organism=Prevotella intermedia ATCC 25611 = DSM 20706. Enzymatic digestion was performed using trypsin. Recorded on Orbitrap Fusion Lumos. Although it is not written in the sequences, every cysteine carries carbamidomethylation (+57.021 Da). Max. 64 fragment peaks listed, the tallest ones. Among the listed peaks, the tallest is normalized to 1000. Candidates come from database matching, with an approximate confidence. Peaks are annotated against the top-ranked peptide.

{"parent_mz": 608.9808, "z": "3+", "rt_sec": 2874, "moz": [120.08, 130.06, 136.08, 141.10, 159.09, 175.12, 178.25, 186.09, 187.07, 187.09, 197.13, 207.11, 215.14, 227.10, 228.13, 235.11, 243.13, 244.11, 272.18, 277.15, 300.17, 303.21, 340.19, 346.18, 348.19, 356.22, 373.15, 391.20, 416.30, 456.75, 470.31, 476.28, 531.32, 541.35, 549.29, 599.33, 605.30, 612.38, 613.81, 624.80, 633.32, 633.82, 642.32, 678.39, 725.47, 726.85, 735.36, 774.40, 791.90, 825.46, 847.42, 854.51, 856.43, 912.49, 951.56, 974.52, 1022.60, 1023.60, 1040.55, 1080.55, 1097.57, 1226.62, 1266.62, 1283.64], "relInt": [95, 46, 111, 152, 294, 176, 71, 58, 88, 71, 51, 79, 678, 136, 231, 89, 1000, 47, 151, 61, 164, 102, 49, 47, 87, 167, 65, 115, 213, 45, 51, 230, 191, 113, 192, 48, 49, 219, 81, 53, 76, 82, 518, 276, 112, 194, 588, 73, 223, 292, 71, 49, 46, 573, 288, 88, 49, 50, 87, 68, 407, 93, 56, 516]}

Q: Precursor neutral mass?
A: Computed: 1823.921 Da. Method: (m/z − 1.00728) × 3.

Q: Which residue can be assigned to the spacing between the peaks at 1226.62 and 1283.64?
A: The residue mass of glycine (G) is 57.02, which matches the gap of 57.02.

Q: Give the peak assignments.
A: imm(F) (120.08), imm(W) (159.09), y1+ (175.12), internal GQ (186.09), internal GE (187.07), internal SF-CO (207.11), a2+ (215.14), internal SF (235.11), b2+ (243.13), internal WG (244.11), internal LW-CO (272.18), internal LW (300.17), y2+ (303.21), b3+ (356.22), internal WGE (373.15), y3+ (416.30), y7++ (456.75), y4+ (531.32), y9++ (549.29), y10-NH3++ (605.30), y10++ (613.81), y11-H2O++ (633.32), y11-H2O++ isotope (633.82), y11++ (642.32), y5+ (678.39), y12-NH3++ (726.85), y12++ (735.36), y13++ (791.90), y6+ (825.46), y14-H2O++ (847.42), y14++ (856.43), y7+ (912.49), y8+ (1040.55), y9-NH3+ (1080.55), y9+ (1097.57), y10+ (1226.62), y11+ (1283.64)

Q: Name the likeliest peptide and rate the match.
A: IELWGEGQSFFDIKR (confident)

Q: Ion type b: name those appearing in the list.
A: b2 and b3.

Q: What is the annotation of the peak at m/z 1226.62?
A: m/z: 1226.62 | Ion: y10+ | Description: the last 10 residues (EGQSFFDIKR), charge 1+